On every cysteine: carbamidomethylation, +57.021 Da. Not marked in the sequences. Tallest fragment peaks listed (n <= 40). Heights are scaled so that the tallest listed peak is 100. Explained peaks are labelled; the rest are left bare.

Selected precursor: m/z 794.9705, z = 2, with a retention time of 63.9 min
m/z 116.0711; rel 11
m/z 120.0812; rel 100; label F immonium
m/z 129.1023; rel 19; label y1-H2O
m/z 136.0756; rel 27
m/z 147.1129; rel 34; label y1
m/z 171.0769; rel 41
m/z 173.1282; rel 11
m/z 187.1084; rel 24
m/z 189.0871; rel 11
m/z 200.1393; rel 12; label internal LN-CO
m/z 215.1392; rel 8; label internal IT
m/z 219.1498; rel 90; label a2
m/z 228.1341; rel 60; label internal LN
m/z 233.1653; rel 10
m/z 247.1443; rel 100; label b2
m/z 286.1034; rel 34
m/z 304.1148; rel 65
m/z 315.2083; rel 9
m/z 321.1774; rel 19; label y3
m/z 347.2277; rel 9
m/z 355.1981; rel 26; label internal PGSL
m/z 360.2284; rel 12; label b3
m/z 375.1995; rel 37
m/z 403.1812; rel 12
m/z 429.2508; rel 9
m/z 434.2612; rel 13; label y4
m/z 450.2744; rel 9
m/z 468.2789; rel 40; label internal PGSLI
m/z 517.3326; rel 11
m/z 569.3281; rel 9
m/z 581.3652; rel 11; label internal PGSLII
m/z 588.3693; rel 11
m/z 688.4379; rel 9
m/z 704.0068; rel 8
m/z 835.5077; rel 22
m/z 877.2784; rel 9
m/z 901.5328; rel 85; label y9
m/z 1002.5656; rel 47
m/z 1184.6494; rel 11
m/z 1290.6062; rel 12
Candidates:
1. VFLNITPGSLIISSK [0.99]
Molecular formula: C74H125N17O21
Monoisotopic mass: 1587.9236 Da
Cleavages seen: 6 of 14
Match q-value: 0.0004
Order not shown by the fragments: V1-F2, N4-T6, P7-I11

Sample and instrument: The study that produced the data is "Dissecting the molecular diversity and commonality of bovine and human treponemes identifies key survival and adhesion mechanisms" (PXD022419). The sample: organism: Treponema pedis; material: cell pellet. Digestion: trypsin. Tandem mass spectra were obtained on Q Exactive.